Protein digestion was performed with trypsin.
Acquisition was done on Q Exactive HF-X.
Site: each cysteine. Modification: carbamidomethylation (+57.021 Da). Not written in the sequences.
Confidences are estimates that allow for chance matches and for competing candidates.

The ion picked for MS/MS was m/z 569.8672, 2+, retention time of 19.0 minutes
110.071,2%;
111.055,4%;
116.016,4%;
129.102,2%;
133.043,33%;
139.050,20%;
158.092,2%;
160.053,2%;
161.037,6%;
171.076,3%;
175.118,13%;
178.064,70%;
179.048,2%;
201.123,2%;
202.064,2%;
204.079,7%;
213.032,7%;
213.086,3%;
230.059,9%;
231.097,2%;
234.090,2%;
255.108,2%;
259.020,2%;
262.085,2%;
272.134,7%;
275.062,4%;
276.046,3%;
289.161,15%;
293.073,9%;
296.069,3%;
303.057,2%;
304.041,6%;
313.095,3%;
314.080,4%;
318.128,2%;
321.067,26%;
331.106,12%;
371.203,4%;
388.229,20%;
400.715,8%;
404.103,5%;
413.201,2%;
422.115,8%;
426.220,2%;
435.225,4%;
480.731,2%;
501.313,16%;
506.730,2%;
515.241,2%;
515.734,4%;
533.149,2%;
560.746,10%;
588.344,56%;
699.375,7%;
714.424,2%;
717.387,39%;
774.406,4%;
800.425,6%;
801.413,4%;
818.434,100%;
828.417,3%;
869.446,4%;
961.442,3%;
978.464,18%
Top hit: VVLLKEPGKR
Reliability: 60%
Competing matches: -
Observed mass: 1137.720 Da
Peak identities:
110.071,2% = ?;
111.055,4% = ?;
116.016,4% = ?;
129.102,2% = ?;
133.043,33% = ?;
139.050,20% = ?;
158.092,2% = y1-NH3;
160.053,2% = ?;
161.037,6% = ?;
171.076,3% = ?;
175.118,13% = y1;
178.064,70% = ?;
179.048,2% = ?;
201.123,2% = ?;
202.064,2% = ?;
204.079,7% = ?;
213.032,7% = ?;
213.086,3% = ?;
230.059,9% = ?;
231.097,2% = ?;
234.090,2% = ?;
255.108,2% = ?;
259.020,2% = ?;
262.085,2% = ?;
272.134,7% = ?;
275.062,4% = ?;
276.046,3% = ?;
289.161,15% = ?;
293.073,9% = ?;
296.069,3% = ?;
303.057,2% = ?;
304.041,6% = ?;
313.095,3% = ?;
314.080,4% = ?;
318.128,2% = ?;
321.067,26% = ?;
331.106,12% = ?;
371.203,4% = ?;
388.229,20% = ?;
400.715,8% = ?;
404.103,5% = ?;
413.201,2% = ?;
422.115,8% = ?;
426.220,2% = ?;
435.225,4% = ?;
480.731,2% = ?;
501.313,16% = ?;
506.730,2% = ?;
515.241,2% = ?;
515.734,4% = ?;
533.149,2% = ?;
560.746,10% = ?;
588.344,56% = ?;
699.375,7% = ?;
714.424,2% = y6;
717.387,39% = ?;
774.406,4% = ?;
800.425,6% = ?;
801.413,4% = ?;
818.434,100% = ?;
828.417,3% = ?;
869.446,4% = ?;
961.442,3% = ?;
978.464,18% = ?